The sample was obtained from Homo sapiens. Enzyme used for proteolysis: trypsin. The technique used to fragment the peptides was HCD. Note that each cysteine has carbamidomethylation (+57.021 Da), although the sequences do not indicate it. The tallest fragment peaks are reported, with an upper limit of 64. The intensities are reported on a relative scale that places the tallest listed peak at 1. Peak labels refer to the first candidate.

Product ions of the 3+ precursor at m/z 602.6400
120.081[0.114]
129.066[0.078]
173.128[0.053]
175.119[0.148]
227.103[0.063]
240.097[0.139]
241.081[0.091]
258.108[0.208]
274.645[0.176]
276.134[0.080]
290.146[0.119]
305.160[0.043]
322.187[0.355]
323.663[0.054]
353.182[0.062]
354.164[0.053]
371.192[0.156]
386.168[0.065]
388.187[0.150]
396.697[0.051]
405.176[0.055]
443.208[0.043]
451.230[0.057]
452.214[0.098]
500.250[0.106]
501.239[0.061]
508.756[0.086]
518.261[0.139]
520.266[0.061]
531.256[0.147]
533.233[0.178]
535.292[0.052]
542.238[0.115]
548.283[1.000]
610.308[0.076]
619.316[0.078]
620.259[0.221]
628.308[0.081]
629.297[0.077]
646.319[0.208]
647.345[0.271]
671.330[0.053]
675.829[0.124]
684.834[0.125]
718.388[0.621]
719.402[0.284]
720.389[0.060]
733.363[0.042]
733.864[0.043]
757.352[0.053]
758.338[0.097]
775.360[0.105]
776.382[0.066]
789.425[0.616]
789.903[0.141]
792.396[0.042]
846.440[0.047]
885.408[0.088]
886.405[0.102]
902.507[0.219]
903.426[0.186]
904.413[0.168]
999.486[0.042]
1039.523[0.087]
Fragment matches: 175.12 y1, 322.19 y2, 451.23 y3, 548.28 y4, 274.65 y4++, 647.35 y5, 718.39 y6, 789.43 y7, 902.51 y8, 258.11 b2, 371.19 b3, 518.26 b4, 646.32 b5, 775.36 b6, 903.43 b7, 305.16 y2-NH3, 531.26 y4-NH3, 240.10 b2-H2O, 241.08 b2-NH3, 353.18 b3-H2O, 354.16 b3-NH3, 500.25 b4-H2O, 501.24 b4-NH3, 628.31 b5-H2O, 629.30 b5-NH3, 757.35 b6-H2O, 758.34 b6-NH3, 885.41 b7-H2O, 999.49 b8-NH3, 227.10 int PE, 276.13 int FQ, 386.17 int QEQ, 405.18 int FQE, 533.23 int FQEQ, 120.08 immonium F, 886.41 b7-H2O 13C
Candidate sequences:
  QEIFQEQLAAVPEFR picked at isotope +1, 80%
  QEIFQEQ[Deamidated]LAAVPEFR, 10%
Taxon: Homo sapiens